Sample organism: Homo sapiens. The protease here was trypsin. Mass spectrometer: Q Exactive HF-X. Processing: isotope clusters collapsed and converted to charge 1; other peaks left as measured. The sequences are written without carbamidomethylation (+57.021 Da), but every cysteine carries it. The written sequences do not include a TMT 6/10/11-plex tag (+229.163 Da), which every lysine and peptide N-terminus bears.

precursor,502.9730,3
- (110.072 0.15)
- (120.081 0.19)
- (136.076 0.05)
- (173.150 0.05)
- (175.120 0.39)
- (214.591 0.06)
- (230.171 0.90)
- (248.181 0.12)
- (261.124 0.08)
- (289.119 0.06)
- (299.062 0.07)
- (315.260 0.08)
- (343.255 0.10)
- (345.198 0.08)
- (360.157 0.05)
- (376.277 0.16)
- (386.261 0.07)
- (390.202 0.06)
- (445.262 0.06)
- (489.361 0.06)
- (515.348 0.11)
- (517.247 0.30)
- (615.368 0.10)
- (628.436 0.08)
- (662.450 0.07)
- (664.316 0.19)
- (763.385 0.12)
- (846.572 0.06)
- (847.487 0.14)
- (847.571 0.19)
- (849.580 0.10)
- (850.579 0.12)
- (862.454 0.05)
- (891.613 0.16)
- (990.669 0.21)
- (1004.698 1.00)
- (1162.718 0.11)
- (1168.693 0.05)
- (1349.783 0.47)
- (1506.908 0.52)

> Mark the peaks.
| m/z | ion |
|---|---|
| 120.081 | immonium F |
| 175.120 | y1 |
| 230.171 | cleaved tag |
| 345.198 | b1 |
| 515.348 | y2-NH3 |
| 517.247 | b3 |
| 628.436 | y3-NH3 |
| 664.316 | b4 |
| 763.385 | b5 |
| 862.454 | b6 |
| 990.669 | y6 |
| 1162.718 | y8 |
| 1506.908 | parent |

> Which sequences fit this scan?
DGDFVVLKR, firm